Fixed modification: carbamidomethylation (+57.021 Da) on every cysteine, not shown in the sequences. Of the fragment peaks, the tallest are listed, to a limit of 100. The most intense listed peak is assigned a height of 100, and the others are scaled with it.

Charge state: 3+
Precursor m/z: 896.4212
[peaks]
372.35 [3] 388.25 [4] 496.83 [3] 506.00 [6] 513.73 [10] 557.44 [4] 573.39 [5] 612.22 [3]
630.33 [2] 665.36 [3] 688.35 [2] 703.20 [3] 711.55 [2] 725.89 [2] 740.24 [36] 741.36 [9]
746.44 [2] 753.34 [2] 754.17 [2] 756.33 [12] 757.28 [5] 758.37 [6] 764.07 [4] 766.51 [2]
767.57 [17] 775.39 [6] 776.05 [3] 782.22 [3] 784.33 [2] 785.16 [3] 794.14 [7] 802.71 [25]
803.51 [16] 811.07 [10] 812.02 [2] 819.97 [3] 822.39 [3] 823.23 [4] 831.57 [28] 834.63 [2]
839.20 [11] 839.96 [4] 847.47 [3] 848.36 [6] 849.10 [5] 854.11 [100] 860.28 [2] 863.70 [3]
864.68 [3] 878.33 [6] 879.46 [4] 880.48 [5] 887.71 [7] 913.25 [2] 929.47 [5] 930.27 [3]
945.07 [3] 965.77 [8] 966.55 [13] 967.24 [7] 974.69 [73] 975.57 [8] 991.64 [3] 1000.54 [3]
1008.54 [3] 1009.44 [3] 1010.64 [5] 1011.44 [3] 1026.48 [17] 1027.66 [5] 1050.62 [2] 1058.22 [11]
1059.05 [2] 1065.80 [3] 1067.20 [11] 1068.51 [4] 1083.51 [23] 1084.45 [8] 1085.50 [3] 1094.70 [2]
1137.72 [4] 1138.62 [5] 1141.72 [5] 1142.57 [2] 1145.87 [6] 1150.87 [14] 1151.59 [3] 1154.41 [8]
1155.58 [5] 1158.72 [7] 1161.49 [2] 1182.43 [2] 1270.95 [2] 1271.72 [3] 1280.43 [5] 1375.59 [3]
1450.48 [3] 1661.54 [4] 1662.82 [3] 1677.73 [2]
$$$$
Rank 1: GAPGDRGEPGPP[+15.9949]GPAGFAGPP[+15.9949]GADGQP[+15.9949]GAK
Est. probability: 0.40
Close rivals: GAPGDRGEPGPP[+15.9949]GPAGFAGP[+15.9949]PGADGQP[+15.9949]GAK, probability 0.25; GAPGDRGEPGP[+15.9949]PGPAGFAGPP[+15.9949]GADGQP[+15.9949]GAK, probability 0.05; GAP[+15.9949]GDRGEPGPPGPAGFAGPP[+15.9949]GADGQP[+15.9949]GAK, probability 0.05
The doubt is over which residue is modified.
Fragment matches, taking the likeliest candidate:
388.25: y(4)
513.73: y(11)++
573.39: y(6)
665.36: b(15)++
688.35: y(7)
740.24: b(8)
741.36: b(8) 13C
767.57: b(17)++
802.71: b(18)++ or y(26)+++
831.57: b(19)++
849.10: y(19)++
854.11: y(28)+++
929.47: y(10)
974.69: y(22)++
1000.54: b(23)++
1026.48: y(11)
1027.66: y(11) 13C
1058.22: b(24)++
1067.20: y(24)++
1083.51: y(12)
1084.45: y(12) 13C
1150.87: b(26)++
1154.41: y(13)
1155.58: y(13) 13C
1161.49: b(13)

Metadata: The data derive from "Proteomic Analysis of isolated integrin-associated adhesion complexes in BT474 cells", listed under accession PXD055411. Sample: Homo sapiens. Integrin-associated adhesion complexes were isolated from HER2-positive BT474 breast cancer cells plated on different extracellular matrix substrates (fibronectin, collagen, latency-associated peptide) and analysed by proteomics. The study relates to adhesion and receptor trafficking in the context of trastuzumab response, with repeated independent experiments each run as several fractions. The instrument was LTQ FT. Fragments were measured at unit resolution, so match them within 0.5 m/z.